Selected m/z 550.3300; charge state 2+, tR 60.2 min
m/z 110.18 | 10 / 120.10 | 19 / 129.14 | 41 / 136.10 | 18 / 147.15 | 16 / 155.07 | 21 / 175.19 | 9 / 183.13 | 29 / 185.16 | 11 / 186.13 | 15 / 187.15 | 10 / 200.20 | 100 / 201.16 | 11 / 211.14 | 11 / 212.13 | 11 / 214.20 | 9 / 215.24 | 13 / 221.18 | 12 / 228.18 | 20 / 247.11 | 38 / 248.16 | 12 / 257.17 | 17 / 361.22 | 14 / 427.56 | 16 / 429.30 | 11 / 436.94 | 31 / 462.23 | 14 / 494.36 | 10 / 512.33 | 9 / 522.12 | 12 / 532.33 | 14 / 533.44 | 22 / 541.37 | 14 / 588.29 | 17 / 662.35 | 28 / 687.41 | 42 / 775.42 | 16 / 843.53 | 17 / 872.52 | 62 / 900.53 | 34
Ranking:
#1 GAAGGVVNIITK - 99%
Modified residues: none
Formula: C48H86N14O15
Calculated monoisotopic mass: 1098.6397 Da
Precursor mass error: +5.2 ppm
Matched intensity: 41%
Observed mass: 1098.645 Da
Specificity: one end was not made by the enzyme
Annotation: 129.14 -> b2 or y1-H2O, 147.15 -> y1, 200.20 -> b3, 248.16 -> y2, 257.17 -> b4, 361.22 -> y3, 494.36 -> b7-H2O, 512.33 -> b7, 541.37 -> parent-H2O++, 588.29 -> y5, 687.41 -> y6, 843.53 -> y8, 900.53 -> y9

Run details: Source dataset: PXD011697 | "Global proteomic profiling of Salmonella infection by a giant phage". Origin (species): Salmonella phage SPN3US. Conditions of this sample: material: cells; medium: M9CA medium with glucose. Digestion: trypsin. Instrument used: Orbitrap Fusion Lumos. Low-resolution MS/MS; allow 0.5 m/z on fragment masses.